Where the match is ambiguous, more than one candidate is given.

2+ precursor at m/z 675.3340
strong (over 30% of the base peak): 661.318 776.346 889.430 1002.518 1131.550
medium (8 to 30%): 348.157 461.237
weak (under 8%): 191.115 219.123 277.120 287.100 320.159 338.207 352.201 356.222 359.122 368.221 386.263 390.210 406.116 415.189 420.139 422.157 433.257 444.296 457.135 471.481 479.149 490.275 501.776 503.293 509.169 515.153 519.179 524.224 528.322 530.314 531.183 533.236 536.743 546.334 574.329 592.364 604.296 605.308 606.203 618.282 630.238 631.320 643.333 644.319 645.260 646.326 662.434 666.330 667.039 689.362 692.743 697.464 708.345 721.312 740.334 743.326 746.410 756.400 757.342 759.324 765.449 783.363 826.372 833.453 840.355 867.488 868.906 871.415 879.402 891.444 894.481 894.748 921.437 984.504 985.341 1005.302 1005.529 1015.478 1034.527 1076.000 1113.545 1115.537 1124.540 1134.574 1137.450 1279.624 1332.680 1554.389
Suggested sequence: AFEILDGDDQVK (confident, 99%)
Modifications: none; Elemental formula: C59H92N14O22; Calculated monoisotopic mass: 1348.6511 Da; Precursor mass error: +1.8 ppm; Intensity explained: 73%; Backbone bonds with an ion: 6 of 11; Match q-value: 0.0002
Ions assigned:
| m/z | ion |
|---|---|
| 889.430 | y8+ |
| 776.346 | y7+ |
| 1131.550 | y10+ |
| 1002.518 | y9+ |
| 661.318 | y6+ |
| 348.157 | b3+ |
| 461.237 | b4+ |
| 666.330 | p-H2O++ |
| 574.329 | b5+ |
| 871.415 | y8-H2O+ |
| 604.296 | y5+ |
| 984.504 | y9-H2O+ |
| 359.122 | int(DDQ) |
| 546.334 | a5+ |
| 277.120 | int(FE) |
| 356.222 | int(EIL) |
| 1113.545 | y10-H2O+ |
| 689.362 | b6+ |
| 759.324 | y7-NH3+ |
| 320.159 | a3+ |
| 338.207 | int(EIL-H2O) |

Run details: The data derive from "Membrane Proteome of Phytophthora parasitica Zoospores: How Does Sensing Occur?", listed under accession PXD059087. Sample: Phytophthora nicotianae. The proteins underwent trypsin digestion. Spectrometer: timsTOF Pro.